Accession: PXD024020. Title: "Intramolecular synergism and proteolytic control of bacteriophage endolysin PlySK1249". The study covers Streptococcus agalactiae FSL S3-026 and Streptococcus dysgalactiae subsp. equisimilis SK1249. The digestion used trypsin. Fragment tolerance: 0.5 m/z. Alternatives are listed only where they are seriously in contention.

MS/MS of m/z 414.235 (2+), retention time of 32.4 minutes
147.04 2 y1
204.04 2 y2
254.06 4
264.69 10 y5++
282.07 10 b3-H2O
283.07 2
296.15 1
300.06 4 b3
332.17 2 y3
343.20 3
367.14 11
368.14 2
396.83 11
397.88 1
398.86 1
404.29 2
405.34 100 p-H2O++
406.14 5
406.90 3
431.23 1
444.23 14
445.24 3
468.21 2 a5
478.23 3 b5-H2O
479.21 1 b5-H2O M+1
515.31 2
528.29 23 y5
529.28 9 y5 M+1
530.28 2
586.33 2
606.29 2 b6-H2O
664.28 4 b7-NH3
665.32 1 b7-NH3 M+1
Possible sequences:
1. EGIPVQGK | 0.99
Share of listed intensity explained: 72%
Bond coverage: 4 of 7
Observed mass: 826.455 Da
Order not fixed by the main ion series: E1-I3, P4-V5